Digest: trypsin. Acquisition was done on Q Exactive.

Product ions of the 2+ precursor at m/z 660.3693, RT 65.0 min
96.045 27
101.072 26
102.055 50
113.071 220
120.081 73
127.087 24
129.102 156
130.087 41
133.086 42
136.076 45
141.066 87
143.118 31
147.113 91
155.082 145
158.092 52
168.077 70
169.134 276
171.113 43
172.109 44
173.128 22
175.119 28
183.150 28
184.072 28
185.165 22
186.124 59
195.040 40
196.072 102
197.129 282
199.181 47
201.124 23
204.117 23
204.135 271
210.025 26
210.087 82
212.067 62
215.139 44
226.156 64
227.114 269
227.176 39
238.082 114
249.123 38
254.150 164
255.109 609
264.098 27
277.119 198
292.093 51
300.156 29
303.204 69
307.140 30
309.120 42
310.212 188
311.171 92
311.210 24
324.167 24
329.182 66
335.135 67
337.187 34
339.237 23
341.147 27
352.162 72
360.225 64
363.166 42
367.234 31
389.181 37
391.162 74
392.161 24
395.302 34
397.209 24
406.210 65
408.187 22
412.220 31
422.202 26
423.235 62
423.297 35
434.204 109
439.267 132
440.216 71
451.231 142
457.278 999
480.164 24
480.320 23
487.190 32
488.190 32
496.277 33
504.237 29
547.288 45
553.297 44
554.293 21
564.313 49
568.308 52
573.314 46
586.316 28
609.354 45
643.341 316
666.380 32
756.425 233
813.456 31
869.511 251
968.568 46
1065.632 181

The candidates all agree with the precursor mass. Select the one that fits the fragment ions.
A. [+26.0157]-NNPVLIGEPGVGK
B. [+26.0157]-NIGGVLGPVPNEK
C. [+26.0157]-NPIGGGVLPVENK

A; [+26.0157]-NNPVLIGEPGVGK. Tally of matched b and y ions: 15 for A, 5 for B and 3 for C.

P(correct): 85%
Interpreted peaks:
102.055: immonium E
113.071: a1
127.087: internal PG-CO
129.102: y1-H2O
130.087: y1-NH3
141.066: b1
143.118: internal IG-CO
147.113: y1
155.082: internal PG
169.134: internal PV-CO
171.113: internal IG
186.124: y2-H2O
197.129: internal PV
199.181: internal LI-CO
204.135: y2
227.114: a2
227.176: internal LI
238.082: b2-NH3
254.150: internal PGV
255.109: b2
300.156: internal IGE
303.204: y3
310.212: internal PVL
311.171: internal NPV
324.167: a3
335.135: b3-NH3
341.147: internal GEPG
352.162: b3
360.225: y4
397.209: internal IGEP
423.235: a4
423.297: internal PVLI
434.204: b4-NH3
451.231: b4
457.278: y5
480.320: internal PVLIG
547.288: b5-NH3
564.313: b5
568.308: y6-H2O
586.316: y6
643.341: y7
756.425: y8
869.511: y9
1065.632: y11